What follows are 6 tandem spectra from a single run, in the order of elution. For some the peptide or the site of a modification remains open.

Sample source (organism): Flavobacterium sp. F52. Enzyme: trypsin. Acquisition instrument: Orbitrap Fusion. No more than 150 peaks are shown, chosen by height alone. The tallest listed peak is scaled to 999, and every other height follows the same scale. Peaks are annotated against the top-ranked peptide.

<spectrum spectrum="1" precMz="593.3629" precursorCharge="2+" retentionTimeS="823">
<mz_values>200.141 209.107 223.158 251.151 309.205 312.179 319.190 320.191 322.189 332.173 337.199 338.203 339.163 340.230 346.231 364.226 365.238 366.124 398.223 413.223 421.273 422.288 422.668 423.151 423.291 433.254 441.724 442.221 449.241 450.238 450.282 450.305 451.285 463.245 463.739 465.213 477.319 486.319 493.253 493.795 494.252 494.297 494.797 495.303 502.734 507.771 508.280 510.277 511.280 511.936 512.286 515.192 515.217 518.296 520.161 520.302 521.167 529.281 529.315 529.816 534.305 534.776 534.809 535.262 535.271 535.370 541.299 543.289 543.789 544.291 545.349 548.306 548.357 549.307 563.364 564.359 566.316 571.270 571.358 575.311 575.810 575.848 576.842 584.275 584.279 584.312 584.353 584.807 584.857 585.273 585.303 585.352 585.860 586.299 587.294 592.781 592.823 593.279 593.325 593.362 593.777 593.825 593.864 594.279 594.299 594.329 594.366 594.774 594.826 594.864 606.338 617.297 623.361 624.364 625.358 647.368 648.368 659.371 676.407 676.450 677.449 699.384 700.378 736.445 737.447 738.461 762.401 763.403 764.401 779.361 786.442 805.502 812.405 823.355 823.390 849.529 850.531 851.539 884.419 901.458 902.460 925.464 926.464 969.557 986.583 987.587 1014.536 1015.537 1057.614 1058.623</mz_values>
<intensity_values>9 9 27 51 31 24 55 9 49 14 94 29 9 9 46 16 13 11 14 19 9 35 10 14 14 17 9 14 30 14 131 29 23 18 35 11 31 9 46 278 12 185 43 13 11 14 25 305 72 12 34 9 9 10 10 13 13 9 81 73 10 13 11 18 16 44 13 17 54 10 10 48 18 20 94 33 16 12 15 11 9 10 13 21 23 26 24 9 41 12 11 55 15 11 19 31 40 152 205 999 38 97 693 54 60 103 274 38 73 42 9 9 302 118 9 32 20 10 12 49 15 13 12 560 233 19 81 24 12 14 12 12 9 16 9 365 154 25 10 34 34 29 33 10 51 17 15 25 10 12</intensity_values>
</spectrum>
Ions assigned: [(312.18, "y2"), (413.22, "y3"), (510.28, "y4"), (623.36, "y5"), (736.45, "y6"), (849.53, "y7"), (986.58, "y8"), (493.80, "y8²⁺"), (1057.61, "y9"), (529.32, "y9²⁺"), (200.14, "b2"), (337.20, "b3"), (450.28, "b4"), (563.36, "b5"), (676.45, "b6"), (493.25, "y4-NH3"), (606.34, "y5-NH3"), (969.56, "y8-NH3"), (520.30, "y9-H2O²⁺"), (319.19, "b3-H2O"), (433.25, "b4-NH3"), (545.35, "b5-H2O"), (309.21, "a3"), (422.29, "a4"), (535.37, "a5"), (584.35, "prec-H2O²⁺"), (584.86, "prec-NH3²⁺"), (593.36, "prec²⁺"), (251.15, "int. HL"), (322.19, "int. AHL"), (477.32, "int. HLIL"), (320.19, "b3-H2O isotope"), (338.20, "b3 isotope"), (423.29, "a4 isotope"), (451.29, "b4 isotope"), (494.25, "y4-NH3 isotope"), (494.30, "y8²⁺ isotope"), (494.80, "y8²⁺ 2nd isotope"), (495.30, "y8²⁺ 3rd isotope"), (511.28, "y4 isotope"), (512.29, "y4 2nd isotope"), (529.82, "y9²⁺ isotope"), (593.86, "prec²⁺ isotope"), (624.36, "y5 isotope"), (677.45, "b6 isotope"), (737.45, "y6 isotope"), (850.53, "y7 isotope"), (851.54, "y7 2nd isotope"), (987.59, "y8 isotope"), (1058.62, "y9 isotope")]
Matches: {"KAHLILPTHR": "secure, 99%"}
Modifications: none
Share of listed intensity explained: 67%
Measured neutral mass: 1184.711 Da
Order taken from the database: H9-R10

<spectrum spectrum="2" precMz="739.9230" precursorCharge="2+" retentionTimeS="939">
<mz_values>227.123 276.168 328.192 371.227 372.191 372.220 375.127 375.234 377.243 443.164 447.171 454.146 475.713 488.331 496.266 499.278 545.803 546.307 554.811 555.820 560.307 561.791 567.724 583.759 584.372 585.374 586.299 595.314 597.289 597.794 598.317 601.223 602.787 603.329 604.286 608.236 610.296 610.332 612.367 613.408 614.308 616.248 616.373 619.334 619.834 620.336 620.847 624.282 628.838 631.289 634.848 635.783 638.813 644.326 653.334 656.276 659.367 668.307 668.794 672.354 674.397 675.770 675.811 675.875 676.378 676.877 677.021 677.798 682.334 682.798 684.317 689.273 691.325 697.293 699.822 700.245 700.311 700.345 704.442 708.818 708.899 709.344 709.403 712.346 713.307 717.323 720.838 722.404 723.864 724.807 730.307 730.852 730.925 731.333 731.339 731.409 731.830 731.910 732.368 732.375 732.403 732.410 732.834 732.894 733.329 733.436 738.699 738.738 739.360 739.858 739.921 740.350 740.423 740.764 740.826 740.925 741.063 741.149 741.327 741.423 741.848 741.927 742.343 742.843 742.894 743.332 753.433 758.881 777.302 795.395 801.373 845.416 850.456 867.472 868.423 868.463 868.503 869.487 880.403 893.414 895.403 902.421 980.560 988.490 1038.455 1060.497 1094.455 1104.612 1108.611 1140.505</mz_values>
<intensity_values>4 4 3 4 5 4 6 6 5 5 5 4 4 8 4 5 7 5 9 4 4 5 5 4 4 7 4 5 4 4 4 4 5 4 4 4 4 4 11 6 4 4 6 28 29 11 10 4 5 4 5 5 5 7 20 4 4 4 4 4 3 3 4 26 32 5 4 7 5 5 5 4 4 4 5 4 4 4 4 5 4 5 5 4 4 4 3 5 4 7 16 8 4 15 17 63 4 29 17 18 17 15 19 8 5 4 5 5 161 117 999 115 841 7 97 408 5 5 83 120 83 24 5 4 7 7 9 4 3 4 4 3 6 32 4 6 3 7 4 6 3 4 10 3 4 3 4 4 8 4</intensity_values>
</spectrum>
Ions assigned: [(276.17, "y2"), (375.23, "y3"), (616.37, "y5"), (753.43, "y6"), (867.47, "y7"), (980.56, "y8"), (1108.61, "y9"), (554.81, "y9²⁺"), (619.33, "y10²⁺"), (675.88, "y11²⁺"), (371.23, "b3"), (499.28, "b4"), (612.37, "b5"), (496.27, "b8²⁺"), (1104.61, "b9"), (850.46, "y7-NH3"), (545.80, "y9-H2O²⁺"), (610.33, "y10-H2O²⁺"), (584.37, "a5"), (730.93, "prec-H2O²⁺"), (731.41, "prec-NH3²⁺"), (739.92, "prec²⁺"), (546.31, "y9-H2O²⁺ isotope"), (619.83, "y10²⁺ isotope"), (620.34, "y10²⁺ 2nd isotope"), (676.38, "y11²⁺ isotope"), (676.88, "y11²⁺ 2nd isotope"), (731.91, "prec-NH3²⁺ isotope"), (740.42, "prec²⁺ isotope"), (740.93, "prec²⁺ 2nd isotope")]
Matches: {"KLEQINHQLVTR": "secure, 99%"}
Modifications: none
Share of listed intensity explained: 65%
Measured neutral mass: 1477.831 Da
Order taken from the database: T11-R12

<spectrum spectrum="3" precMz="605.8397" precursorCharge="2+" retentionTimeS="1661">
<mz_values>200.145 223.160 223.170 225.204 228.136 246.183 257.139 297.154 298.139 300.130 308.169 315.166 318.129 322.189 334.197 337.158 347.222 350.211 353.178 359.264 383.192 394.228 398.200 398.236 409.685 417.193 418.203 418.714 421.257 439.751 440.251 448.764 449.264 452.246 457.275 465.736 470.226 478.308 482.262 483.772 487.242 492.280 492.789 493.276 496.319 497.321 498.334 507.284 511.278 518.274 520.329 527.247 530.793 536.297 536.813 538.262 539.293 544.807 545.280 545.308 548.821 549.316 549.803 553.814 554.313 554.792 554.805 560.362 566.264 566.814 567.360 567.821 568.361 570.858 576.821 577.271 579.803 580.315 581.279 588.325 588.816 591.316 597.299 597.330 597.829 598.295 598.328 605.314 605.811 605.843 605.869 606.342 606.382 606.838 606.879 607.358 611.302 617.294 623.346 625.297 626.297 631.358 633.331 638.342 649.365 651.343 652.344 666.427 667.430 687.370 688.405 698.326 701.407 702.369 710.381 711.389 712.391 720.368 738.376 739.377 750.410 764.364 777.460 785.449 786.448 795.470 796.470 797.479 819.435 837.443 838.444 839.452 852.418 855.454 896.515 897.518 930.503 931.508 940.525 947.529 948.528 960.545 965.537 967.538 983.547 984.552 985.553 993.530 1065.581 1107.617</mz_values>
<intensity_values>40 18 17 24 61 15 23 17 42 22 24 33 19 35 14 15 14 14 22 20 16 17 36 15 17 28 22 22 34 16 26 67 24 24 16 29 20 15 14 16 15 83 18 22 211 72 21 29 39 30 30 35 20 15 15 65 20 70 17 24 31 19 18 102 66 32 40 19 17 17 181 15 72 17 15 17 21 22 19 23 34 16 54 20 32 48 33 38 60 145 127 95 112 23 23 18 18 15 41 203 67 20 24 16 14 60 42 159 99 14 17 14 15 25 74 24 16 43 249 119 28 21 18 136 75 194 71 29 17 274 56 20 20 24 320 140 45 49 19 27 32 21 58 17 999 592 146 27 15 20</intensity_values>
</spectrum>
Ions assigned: [(246.18, "y2"), (359.26, "y3"), (496.32, "y4"), (567.36, "y5"), (666.43, "y6"), (795.47, "y7"), (398.24, "y7²⁺"), (896.52, "y8"), (448.76, "y8²⁺"), (983.55, "y9"), (492.28, "y9²⁺"), (548.82, "y10²⁺"), (228.14, "b2"), (315.17, "b3"), (852.42, "b8"), (777.46, "y7-H2O"), (439.75, "y8-H2O²⁺"), (440.25, "y8-NH3²⁺"), (965.54, "y9-H2O"), (483.77, "y9-NH3²⁺"), (297.15, "b3-H2O"), (298.14, "b3-NH3"), (398.20, "b4-H2O"), (527.25, "b5-H2O"), (698.33, "b7-NH3"), (418.20, "b8-NH3²⁺"), (597.33, "prec-NH3²⁺"), (605.84, "prec²⁺"), (308.17, "int. VAH"), (318.13, "int. STE"), (322.19, "int. AHL"), (421.26, "int. VAHL"), (449.26, "y8²⁺ isotope"), (497.32, "y4 isotope"), (568.36, "y5 isotope"), (606.34, "prec²⁺ isotope"), (667.43, "y6 isotope"), (796.47, "y7 isotope"), (797.48, "y7 2nd isotope"), (897.52, "y8 isotope"), (984.55, "y9 isotope"), (985.55, "y9 2nd isotope")]
Matches: {"NISTEVAHLVK": "favoured, 70%", "NLSTEVAHLVK": "outside chance, 25%"}
I/L variants: identical fragment masses.
Measured neutral mass: 1209.665 Da

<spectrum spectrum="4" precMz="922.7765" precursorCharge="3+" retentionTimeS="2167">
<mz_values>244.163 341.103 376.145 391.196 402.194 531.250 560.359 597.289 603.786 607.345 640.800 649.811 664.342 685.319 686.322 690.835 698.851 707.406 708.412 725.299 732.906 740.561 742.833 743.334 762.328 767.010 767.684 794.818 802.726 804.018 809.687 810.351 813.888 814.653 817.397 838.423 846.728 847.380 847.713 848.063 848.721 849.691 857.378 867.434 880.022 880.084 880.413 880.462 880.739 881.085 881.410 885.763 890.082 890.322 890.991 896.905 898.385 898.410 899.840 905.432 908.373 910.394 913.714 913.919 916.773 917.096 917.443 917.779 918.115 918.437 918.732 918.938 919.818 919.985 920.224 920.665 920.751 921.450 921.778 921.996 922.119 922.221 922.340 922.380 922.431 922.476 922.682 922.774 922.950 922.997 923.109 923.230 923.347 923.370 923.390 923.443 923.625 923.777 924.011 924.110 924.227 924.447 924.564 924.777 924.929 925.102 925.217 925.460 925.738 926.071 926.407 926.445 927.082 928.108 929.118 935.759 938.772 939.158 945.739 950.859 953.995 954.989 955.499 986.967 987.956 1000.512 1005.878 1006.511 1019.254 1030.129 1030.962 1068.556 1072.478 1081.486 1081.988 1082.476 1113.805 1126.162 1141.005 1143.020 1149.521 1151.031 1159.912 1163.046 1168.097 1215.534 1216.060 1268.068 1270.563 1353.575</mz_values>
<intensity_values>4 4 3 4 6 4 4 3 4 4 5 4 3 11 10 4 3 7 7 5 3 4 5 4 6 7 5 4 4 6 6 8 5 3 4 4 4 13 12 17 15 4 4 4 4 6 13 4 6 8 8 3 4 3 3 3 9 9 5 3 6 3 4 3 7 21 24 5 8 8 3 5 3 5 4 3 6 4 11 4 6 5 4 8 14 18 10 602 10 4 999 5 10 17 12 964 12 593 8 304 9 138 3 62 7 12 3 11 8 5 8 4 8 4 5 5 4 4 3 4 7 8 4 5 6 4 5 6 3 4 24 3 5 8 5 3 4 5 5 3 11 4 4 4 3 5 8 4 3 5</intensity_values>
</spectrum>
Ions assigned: [(603.79, "y10²⁺"), (685.32, "y11²⁺"), (742.83, "y12²⁺"), (1149.52, "y19²⁺"), (809.69, "y20³⁺"), (1270.56, "y21²⁺"), (847.38, "y21³⁺"), (707.41, "b6"), (1006.51, "b9"), (986.97, "b16²⁺"), (905.43, "y8-NH3"), (1072.48, "y18-NH3²⁺"), (1141.01, "y19-NH3²⁺"), (916.77, "prec-H2O³⁺"), (917.10, "prec-NH3³⁺"), (922.77, "prec³⁺"), (743.33, "y12²⁺ isotope"), (847.71, "y21³⁺ isotope"), (923.11, "prec³⁺ isotope")]
Matches: {"LILEHTSPDYIDYFHQMSASDRK": "probable, 90%"}
Modifications: none
Share of listed intensity explained: 38%
Measured neutral mass: 2765.308 Da
Order taken from the database: H5-T6, S7-D9, Y10-I11, F14-Q16, M17-K23

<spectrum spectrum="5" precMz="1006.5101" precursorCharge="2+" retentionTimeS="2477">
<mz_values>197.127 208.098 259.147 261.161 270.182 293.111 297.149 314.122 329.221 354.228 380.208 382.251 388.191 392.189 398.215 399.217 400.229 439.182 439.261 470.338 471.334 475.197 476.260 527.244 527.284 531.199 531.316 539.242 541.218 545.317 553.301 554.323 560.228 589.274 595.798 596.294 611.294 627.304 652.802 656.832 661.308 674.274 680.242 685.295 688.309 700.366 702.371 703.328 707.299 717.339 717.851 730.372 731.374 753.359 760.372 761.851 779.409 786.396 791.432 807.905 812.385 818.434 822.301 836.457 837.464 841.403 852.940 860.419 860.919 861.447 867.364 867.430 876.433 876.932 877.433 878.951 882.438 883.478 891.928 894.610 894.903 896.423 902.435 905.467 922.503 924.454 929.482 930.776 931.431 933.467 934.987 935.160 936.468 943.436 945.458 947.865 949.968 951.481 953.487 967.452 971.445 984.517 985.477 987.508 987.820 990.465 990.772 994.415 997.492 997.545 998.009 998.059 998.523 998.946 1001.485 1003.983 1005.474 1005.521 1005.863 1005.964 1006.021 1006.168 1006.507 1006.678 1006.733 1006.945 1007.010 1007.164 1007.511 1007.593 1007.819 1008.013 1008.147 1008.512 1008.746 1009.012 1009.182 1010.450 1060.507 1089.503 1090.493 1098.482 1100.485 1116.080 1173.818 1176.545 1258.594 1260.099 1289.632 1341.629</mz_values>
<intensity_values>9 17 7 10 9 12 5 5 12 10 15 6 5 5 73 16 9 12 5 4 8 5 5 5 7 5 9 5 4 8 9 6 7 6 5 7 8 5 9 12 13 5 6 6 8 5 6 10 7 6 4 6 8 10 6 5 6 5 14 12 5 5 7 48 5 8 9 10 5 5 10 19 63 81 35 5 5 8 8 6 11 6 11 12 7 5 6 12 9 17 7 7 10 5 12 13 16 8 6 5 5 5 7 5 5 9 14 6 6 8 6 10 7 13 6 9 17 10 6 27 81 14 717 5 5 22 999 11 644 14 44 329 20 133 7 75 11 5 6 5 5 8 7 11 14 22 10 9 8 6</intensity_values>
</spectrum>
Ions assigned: [(553.30, "y5"), (700.37, "y6"), (1176.55, "y10"), (1289.63, "y11"), (807.91, "y14²⁺"), (876.43, "y15²⁺"), (949.97, "y16²⁺"), (261.16, "b2"), (398.22, "b3"), (836.46, "b7"), (656.83, "b11²⁺"), (730.37, "b12²⁺"), (933.47, "b16²⁺"), (812.39, "y7-NH3"), (867.43, "y15-H2O²⁺"), (380.21, "b3-H2O"), (924.45, "b16-H2O²⁺"), (997.49, "prec-H2O²⁺"), (998.01, "prec-NH3²⁺"), (1006.51, "prec²⁺"), (399.22, "b3 isotope"), (837.46, "b7 isotope"), (876.93, "y15²⁺ isotope"), (877.43, "y15²⁺ 2nd isotope")]
Matches: {"IFHPDLLPSYEFTFASK": "secure, 99%"}
Modifications: none
Share of listed intensity explained: 27%
Measured neutral mass: 2011.006 Da
Order taken from the database: P4-L6, P8-E11, T13-S16

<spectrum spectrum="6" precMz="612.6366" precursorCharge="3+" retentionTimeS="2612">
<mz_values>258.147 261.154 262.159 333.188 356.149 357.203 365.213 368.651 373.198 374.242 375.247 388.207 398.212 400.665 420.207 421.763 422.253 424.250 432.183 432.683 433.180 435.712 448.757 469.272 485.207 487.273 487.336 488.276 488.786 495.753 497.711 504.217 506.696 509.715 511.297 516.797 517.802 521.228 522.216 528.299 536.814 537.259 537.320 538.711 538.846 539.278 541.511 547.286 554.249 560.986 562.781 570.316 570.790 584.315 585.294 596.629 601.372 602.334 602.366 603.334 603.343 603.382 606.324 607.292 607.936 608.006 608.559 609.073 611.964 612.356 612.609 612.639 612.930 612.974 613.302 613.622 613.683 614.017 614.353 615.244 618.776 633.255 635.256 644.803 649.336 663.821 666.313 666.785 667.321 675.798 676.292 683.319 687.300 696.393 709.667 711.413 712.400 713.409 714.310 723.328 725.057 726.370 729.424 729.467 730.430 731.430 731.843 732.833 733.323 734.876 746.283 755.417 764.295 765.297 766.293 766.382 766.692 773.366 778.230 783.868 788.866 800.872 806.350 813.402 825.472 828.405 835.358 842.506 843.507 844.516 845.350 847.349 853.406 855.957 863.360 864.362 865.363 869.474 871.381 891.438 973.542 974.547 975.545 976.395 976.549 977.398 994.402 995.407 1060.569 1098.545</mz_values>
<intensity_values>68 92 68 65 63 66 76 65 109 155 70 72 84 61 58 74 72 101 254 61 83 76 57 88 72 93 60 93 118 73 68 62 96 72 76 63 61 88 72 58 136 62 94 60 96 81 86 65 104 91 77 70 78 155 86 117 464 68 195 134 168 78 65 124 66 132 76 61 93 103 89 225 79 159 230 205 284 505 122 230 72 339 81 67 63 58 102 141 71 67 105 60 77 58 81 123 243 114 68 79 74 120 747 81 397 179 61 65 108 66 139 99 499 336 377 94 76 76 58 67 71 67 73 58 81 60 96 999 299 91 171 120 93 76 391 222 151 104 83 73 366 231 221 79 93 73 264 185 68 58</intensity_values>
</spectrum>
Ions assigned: [(261.15, "y2"), (374.24, "y3"), (601.37, "y5"), (729.42, "y6"), (365.21, "y6²⁺"), (842.51, "y7"), (421.76, "y7²⁺"), (973.54, "y8"), (487.27, "y8²⁺"), (536.81, "y9²⁺"), (602.33, "y10²⁺"), (258.15, "b2"), (633.26, "b5"), (764.30, "b6"), (863.36, "b7"), (432.18, "b7²⁺"), (994.40, "b8"), (497.71, "b8²⁺"), (554.25, "b9²⁺"), (731.84, "b12²⁺"), (712.40, "y6-NH3"), (825.47, "y7-NH3"), (528.30, "y9-NH3²⁺"), (356.15, "b3-NH3"), (615.24, "b5-H2O"), (746.28, "b6-H2O"), (845.35, "b7-H2O"), (976.40, "b8-H2O"), (666.79, "b11-NH3²⁺"), (723.33, "b12-NH3²⁺"), (612.64, "prec³⁺"), (375.25, "y3 isotope"), (432.68, "b7²⁺ isotope"), (537.32, "y9²⁺ isotope"), (612.97, "prec³⁺ isotope"), (713.41, "y6-NH3 isotope"), (730.43, "y6 isotope"), (731.43, "y6 2nd isotope"), (765.30, "b6 isotope"), (843.51, "y7 isotope"), (844.52, "y7 2nd isotope"), (864.36, "b7 isotope"), (865.36, "b7 2nd isotope"), (974.55, "y8 isotope"), (975.55, "y8 2nd isotope"), (976.55, "y8 3rd isotope"), (977.40, "b8-H2O isotope"), (995.41, "b8 isotope")]
Matches: {"EKDEMMVMLQNLINK": "secure, 99%"}
Modifications: none
Share of listed intensity explained: 50%
Measured neutral mass: 1834.888 Da
Order taken from the database: E1-K2, D3-M5, N11-L12, N14-K15